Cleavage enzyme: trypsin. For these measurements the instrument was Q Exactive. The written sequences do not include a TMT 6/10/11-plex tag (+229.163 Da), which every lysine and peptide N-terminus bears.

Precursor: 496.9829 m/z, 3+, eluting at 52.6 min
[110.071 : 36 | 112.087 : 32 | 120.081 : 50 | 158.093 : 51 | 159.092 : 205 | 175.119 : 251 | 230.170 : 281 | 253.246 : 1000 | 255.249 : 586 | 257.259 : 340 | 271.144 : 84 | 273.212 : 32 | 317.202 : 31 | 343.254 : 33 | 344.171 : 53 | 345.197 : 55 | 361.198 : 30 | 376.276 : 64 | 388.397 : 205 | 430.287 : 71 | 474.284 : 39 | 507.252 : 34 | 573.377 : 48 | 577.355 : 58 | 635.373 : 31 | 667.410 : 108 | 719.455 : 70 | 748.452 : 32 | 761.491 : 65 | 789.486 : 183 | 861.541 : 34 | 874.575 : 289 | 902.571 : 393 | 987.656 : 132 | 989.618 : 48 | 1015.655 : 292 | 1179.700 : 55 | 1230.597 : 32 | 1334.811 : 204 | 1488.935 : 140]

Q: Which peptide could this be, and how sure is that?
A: DKSIILWR
Posterior probability: 99%

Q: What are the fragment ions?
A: y1 at 175.119 | y2 at 361.198 | y3 at 474.284 | b1 at 345.197 | b3 at 789.486 | b4 at 902.571 | b5 at 1015.655 | y1-NH3 at 158.093 | y2-NH3 at 344.171 | a1 at 317.202 | a3 at 761.491 | a4 at 874.575 | a5 at 987.656 | prec at 1488.935 | immonium R-NH3 at 112.087 | immonium W at 159.092 | intact tag at 230.170

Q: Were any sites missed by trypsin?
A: Yes; the enzyme missed 1, after K2.